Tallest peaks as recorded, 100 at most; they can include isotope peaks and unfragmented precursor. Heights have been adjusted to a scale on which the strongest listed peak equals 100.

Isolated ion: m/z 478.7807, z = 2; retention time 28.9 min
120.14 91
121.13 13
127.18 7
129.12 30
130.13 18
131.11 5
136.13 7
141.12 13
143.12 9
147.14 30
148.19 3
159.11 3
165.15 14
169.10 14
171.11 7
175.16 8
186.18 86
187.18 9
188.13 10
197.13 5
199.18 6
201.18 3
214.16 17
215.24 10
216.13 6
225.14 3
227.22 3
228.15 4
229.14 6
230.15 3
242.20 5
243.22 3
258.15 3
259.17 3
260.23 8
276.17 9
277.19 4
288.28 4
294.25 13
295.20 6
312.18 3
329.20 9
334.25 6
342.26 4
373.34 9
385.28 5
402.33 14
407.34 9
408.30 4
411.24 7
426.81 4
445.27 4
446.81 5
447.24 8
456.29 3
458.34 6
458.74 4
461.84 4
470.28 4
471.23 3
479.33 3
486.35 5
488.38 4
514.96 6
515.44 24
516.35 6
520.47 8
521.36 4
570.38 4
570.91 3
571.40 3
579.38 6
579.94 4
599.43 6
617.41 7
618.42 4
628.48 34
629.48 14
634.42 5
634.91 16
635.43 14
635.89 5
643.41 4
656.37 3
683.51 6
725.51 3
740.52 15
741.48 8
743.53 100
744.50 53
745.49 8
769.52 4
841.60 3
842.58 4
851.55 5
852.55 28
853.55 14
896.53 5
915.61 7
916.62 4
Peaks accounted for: 175.16 y(1), 288.28 y(2), 402.33 y(3), 515.44 y(4), 628.48 y(5), 743.53 y(6), 842.58 y(7), 214.16 b(2), 329.20 b(3), 385.28 y(3)-NH3, 725.51 y(6)-H2O, 197.13 b(2)-NH3, 312.18 b(3)-NH3, 186.18 a(2), 516.35 y(4) 13C, 629.48 y(5) 13C, 744.50 y(6) 13C
Ranking:
#1 NVDLLNIR, probability 99%
Theoretical neutral mass: 955.5451 Da; Share of listed intensity explained: 36%; Cleavages seen: 7 of 7; From protein: Helicase c2 (Nmar_0888, A9A273); Protein's organism: Nitrosopumilus maritimus; Order not fixed by the main ion series: none

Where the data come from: Source species: Nitrosopumilus maritimus SCM1. Conditions of this sample: strain: SCM1; material: whole cells; medium: trace metal clean medium with 1 mM ammonia. Proteolytic enzyme: trypsin. The instrument used was Orbitrap Fusion. Fragment masses are of low resolution, good to about 0.5 m/z.